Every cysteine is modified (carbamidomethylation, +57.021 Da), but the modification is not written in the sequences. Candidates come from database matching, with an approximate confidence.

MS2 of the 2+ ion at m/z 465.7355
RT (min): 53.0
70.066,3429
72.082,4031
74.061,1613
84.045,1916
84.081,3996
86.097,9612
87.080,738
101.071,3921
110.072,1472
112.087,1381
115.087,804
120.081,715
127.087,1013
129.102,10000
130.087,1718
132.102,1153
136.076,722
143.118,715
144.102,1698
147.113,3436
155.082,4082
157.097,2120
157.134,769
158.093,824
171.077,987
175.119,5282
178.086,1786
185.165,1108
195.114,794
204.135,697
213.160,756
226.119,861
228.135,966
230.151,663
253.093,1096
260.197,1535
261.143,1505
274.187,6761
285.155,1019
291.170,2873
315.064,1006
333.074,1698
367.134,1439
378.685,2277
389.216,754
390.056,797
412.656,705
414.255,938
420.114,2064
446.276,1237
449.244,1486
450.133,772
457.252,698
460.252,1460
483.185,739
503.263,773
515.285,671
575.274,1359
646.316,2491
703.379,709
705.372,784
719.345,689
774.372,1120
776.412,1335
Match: GVQADADVR (secure)
Modified residues: none | Monoisotopic mass: 929.4567 Da | Bond coverage: 7 of 8 | Peptide ends: one end was not made by the enzyme
What each peak is:
- imm. V, 72.082
- imm. Q-NH3, 84.045
- imm. Q, 101.071
- imm. R-NH3, 112.087
- a2, 129.102
- b2, 157.097
- y1-NH3, 158.093
- y1, 175.119
- y2, 274.187
- b3, 285.155
- y7-H2O(2+), 378.685
- y3, 389.216
- y4, 460.252
- y5, 575.274
- y6, 646.316
- y7, 774.372

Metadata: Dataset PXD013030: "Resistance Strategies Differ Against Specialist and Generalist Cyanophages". Recorded for this sample: organism: Synechococcus; treatment: cyanophage infection. The sample was digested using trypsin. Tandem mass spectra were obtained on Q Exactive by means of HCD fragmentation.